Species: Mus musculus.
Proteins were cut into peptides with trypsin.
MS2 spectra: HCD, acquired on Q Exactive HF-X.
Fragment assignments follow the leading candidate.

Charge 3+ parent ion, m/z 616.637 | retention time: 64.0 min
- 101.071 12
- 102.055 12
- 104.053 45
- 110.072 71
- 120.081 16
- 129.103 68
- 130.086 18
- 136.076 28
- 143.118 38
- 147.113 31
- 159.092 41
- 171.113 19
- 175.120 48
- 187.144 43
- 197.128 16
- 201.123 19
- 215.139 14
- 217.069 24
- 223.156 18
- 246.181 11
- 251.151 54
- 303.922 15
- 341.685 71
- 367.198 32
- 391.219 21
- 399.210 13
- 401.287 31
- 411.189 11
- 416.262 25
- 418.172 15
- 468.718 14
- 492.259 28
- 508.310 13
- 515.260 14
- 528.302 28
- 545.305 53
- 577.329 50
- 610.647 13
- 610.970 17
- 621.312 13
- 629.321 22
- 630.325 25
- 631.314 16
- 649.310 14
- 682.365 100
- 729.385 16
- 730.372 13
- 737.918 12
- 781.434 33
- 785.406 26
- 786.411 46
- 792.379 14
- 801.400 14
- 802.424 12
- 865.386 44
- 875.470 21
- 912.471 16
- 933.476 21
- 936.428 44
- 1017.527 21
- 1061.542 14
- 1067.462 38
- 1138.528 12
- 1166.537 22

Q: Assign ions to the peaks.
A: 175.120 -> y1+, 416.262 -> y3+, 545.305 -> y4+, 682.365 -> y5+, 341.685 -> y5++, 781.434 -> y6+, 391.219 -> y6++, 912.471 -> y7+, 492.259 -> y8++, 649.310 -> b5+, 865.386 -> b7+, 936.428 -> b8+, 468.718 -> b8++, 1067.462 -> b9+, 1166.537 -> b10+, 101.071 -> Q immonium, 102.055 -> E immonium, 104.053 -> M immonium, 110.072 -> H immonium, 136.076 -> Y immonium

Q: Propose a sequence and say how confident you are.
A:
* TRMPYTDAMVHEIQR: high, 99%

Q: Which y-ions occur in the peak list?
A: y1, y3, y4, y5, y6, y7 and y8.

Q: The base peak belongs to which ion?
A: m/z 682.365 corresponds to y5+, i.e. the last 5 residues (HEIQR), charge 1+.

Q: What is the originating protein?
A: Cytochrome P450 2C55 (Cyp2c55, Q9D816), residues 343 to 357.

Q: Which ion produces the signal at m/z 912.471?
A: The peak at m/z 912.471 belongs to y7+, i.e. the last 7 residues (MVHEIQR), charge 1+.